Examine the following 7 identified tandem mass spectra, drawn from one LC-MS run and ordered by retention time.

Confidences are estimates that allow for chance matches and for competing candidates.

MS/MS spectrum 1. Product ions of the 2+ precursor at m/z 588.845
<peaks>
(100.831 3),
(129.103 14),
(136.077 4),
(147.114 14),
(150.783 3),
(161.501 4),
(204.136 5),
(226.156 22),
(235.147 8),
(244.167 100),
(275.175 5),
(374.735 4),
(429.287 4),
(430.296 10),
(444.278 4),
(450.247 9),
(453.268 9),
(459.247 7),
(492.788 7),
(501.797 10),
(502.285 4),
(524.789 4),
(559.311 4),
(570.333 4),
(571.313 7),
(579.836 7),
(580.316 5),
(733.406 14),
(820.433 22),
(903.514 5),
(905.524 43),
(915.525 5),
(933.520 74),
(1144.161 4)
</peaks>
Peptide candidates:
#1 VYARKDSIPK - 0.99
Matched peaks: 244.17 y_2, 933.52 b_8, 905.52 a_8, 820.43 b_7, 226.16 y_2-H2O, 129.10 y_1-H2O, 733.41 b_6, 147.11 y_1, 235.15 a_2, 579.84 prec-H2O^2, 559.31 y_5, 444.28 y_4, 136.08 immonium Y

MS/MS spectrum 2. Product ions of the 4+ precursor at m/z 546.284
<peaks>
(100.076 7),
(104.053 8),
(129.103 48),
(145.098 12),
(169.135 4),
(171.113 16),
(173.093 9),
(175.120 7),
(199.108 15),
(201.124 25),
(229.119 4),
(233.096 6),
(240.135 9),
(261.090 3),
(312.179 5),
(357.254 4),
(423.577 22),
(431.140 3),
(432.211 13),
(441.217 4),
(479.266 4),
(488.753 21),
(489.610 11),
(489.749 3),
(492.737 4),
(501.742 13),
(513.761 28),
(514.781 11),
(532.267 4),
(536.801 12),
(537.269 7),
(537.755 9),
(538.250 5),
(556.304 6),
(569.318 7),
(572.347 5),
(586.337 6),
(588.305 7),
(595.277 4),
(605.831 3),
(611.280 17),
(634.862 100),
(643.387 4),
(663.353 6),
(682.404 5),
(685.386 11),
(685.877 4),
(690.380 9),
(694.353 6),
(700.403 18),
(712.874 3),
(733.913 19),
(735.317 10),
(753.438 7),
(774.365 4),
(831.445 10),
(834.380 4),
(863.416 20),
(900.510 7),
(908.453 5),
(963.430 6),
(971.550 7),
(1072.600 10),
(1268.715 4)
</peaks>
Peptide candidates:
#1 LSHQEVVDVM(ox)AENVGNLRR - 0.90
Matched peaks: 201.12 b_2, 514.78 y_9^2, 104.05 immonium M, 588.31 y_10^2, 175.12 y_1, 556.30 y_10-CH4SO^2, 694.35 b_6, 908.45 b_8, 479.27 y_8^2, 595.28 b_5
Another precursor seems to contribute: ATPTPVTAFAIKEHR, charge 3, m/z 546.97; its peaks: 173.09 b_2, 312.18 y_2, 569.32 y_4, 682.40 y_5, 753.44 y_6, 900.51 y_7, 971.55 y_8, 1072.60 y_9, 1268.72 y_11

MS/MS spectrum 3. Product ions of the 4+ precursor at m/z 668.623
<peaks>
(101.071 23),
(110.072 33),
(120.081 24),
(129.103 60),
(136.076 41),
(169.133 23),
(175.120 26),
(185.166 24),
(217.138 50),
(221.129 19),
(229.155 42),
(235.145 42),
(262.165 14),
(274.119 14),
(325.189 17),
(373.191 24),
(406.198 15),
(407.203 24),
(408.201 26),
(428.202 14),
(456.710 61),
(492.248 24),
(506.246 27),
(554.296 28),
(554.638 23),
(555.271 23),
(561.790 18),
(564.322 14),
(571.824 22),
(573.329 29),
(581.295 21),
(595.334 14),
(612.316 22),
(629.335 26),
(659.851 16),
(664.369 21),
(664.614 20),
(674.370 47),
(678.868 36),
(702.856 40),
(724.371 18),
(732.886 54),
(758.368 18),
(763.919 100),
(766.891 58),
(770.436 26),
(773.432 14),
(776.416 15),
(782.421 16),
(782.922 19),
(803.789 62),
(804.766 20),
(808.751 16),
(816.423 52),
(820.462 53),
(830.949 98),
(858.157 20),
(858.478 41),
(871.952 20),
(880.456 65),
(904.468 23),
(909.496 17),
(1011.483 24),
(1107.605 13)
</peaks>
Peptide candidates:
#1 VYTGRQAQKLGLVDELGNLRDAVR - 0.90
Matched peaks: 763.92 y_14^2, 803.79 y_22^3, 820.46 y_15^2, 235.15 a_2, 136.08 immonium Y, 678.87 y_12^2, 573.33 b_10^2, 175.12 y_1, 629.34 y_11^2, 904.47 b_8, 101.07 immonium Q, 571.82 y_10^2, 664.37 prec-NH3^4, 664.61 prec-NH3^4 13C, 776.42 b_7, 564.32 b_10-H2O^2

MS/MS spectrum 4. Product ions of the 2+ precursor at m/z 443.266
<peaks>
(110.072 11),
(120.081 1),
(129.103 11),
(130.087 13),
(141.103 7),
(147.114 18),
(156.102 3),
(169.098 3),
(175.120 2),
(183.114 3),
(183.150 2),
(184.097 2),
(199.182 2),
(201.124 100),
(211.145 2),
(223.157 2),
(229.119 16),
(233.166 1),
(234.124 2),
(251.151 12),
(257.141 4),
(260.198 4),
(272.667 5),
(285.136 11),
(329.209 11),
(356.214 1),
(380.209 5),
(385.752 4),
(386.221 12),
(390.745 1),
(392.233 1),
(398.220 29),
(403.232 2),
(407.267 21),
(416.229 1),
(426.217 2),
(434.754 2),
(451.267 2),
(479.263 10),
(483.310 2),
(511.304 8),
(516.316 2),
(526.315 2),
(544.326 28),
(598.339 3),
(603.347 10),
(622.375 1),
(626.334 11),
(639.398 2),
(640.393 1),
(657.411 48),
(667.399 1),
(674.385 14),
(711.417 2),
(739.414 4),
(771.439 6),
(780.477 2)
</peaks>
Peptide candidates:
#1 DILHFLK - 0.99
Matched peaks: 201.12 a_2, 657.41 y_5, 398.22 int LHF, 544.33 y_4, 407.27 y_3, 147.11 y_1, 229.12 b_2, 130.09 y_1-NH3, 251.15 int LH, 129.10 y_1-H2O, 329.21 y_5^2, 110.07 immonium H, 285.14 int HF, 626.33 b_5, 479.26 b_4, 511.30 int ILHF, 272.67 y_4^2, 260.20 y_2, 257.14 int HF-CO, 385.75 y_6^2, 739.41 b_6, 598.34 a_5, 451.27 a_4, 526.32 y_4-H2O, 711.42 a_6, 434.75 prec-NH3^2, 223.16 int LH-CO, 120.08 immonium F

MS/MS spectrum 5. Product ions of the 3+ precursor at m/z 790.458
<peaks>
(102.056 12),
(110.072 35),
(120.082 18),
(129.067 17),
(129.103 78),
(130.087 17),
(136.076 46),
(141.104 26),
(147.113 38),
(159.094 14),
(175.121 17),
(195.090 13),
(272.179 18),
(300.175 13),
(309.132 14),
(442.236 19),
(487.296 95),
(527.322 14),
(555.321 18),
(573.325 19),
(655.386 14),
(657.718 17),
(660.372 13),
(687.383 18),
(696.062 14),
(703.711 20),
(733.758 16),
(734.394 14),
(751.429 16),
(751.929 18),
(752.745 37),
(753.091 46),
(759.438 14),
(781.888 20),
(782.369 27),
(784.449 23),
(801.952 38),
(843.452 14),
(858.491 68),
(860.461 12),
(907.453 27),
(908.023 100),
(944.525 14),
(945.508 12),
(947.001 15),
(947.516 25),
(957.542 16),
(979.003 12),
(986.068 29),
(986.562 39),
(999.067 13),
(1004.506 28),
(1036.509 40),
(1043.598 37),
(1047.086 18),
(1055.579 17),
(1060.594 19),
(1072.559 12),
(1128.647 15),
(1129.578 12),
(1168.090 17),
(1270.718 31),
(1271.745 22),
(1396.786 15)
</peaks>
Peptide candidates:
#1 LGLDGVVLTKLDGDTRGGAALSIK - 0.99
Matched peaks: 908.02 y_18^2, 487.30 y_10^2, 129.10 y_1-H2O, 858.49 y_17^2, 986.56 y_20^2 13C, 147.11 y_1, 801.95 y_16^2, 1043.60 y_21^2, 986.07 y_20^2, 784.45 prec-H2O^3, 573.33 y_12^2, 555.32 b_6, 1047.09 b_22-NH3^2, 687.38 y_14^2, 751.93 y_15^2 13C, 1055.58 b_22^2, 130.09 y_1-NH3, 957.54 y_19^2, 733.76 y_22^3, 751.43 y_15^2, 947.00 b_20-NH3^2, 1128.65 y_23^2, 1396.79 b_14, 527.32 a_6, 696.06 y_21^3

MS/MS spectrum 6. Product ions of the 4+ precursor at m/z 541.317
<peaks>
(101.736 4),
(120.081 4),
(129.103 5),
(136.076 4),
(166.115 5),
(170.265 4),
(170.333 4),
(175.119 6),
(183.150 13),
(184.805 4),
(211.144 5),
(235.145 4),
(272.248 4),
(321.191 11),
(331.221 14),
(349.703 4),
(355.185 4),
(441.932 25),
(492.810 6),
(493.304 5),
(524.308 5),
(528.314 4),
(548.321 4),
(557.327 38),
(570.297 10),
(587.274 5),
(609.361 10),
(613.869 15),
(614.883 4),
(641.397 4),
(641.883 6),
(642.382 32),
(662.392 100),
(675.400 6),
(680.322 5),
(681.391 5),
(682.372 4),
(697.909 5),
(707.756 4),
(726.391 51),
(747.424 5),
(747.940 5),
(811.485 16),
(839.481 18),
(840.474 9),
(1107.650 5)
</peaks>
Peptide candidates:
#1 AIRDNVGIPIELALAAVDRR - 0.90
Matched peaks: 662.39 y_12^2, 726.39 b_7, 557.33 y_10^2, 441.93 y_12^3, 839.48 b_8, 811.49 a_8, 613.87 y_11^2, 331.22 y_2, 183.15 int IP-CO, 570.30 b_5, 175.12 y_1, 492.81 y_9^2, 211.14 int IP, 166.12 y_2^2, 524.31 int PIELA, 548.32 y_10-H2O^2, 355.19 b_7-NH3^2

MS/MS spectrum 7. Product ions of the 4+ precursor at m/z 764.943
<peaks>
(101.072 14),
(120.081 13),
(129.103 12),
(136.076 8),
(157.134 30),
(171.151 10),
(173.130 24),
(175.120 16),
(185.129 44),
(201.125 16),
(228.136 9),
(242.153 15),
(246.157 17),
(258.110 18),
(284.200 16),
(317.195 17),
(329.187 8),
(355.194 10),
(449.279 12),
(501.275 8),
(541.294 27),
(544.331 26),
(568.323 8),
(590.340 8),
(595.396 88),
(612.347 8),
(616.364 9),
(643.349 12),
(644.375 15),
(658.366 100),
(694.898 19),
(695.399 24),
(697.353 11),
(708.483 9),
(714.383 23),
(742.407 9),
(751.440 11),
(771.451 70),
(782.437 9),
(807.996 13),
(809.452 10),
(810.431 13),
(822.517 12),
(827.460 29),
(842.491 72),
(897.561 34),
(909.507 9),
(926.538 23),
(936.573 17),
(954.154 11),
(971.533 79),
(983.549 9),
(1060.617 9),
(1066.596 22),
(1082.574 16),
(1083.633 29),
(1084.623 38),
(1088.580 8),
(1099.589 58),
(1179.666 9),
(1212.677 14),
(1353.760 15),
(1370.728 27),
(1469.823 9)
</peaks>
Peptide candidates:
#1 ADVALAALETSTSVLILTGGLYPDVKVIAR - 0.90
Matched peaks: 897.56 y_8, 541.29 b_6, 695.40 y_13^2 13C, 694.90 y_13^2, 246.16 y_2, 175.12 y_1, 644.38 y_12^2, 808.00 y_15^2, 449.28 y_8^2, 751.44 y_14^2, 1060.62 y_9, 136.08 immonium Y

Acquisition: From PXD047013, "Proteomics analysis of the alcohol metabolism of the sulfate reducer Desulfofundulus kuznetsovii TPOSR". Species: Desulfofundulus sp. TPOSR. The digestion used trypsin. The fragmentation method was HCD, and the measurements were made on Orbitrap Exploris 480.